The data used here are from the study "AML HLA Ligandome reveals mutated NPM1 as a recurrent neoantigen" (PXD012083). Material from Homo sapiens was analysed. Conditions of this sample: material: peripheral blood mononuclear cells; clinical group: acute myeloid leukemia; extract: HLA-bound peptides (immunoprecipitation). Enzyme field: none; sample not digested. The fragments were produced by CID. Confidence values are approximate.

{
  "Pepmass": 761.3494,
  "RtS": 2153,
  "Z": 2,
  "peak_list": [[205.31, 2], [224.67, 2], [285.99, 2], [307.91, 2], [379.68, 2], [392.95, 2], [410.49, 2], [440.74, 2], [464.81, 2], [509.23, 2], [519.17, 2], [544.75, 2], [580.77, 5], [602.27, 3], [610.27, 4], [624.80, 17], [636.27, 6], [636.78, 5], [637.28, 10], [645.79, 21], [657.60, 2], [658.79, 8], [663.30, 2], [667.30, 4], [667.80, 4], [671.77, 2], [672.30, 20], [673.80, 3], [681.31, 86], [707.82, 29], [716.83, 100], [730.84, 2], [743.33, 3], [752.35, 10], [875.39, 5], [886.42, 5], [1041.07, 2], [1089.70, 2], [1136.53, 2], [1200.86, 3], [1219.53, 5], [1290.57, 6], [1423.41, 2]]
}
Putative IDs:
#1 ASDPQHPAASEGAAAAA (prob. 0.90)
Mods: none
Mass error: -0.9 ppm
Backbone bonds with an ion: 7 of 16
Residues the ladder does not order: A1-D3, P4-H6, P7-A9, S10-A13
Fragment matches: b13++ (610.27) | y14++ (624.80) | b6 (636.27) | b14-H2O++ (636.78) | b14-NH3++ (637.28) | b14++ (645.79) | b15-H2O++ (672.30) | y15-NH3++ (673.80) | b15++ (681.31) | b16-H2O++ (707.82) | b16++ (716.83) | parent-H2O++ (752.35) | b9 (875.39) | y11 (886.42) | b13 (1219.53) | b14 (1290.57)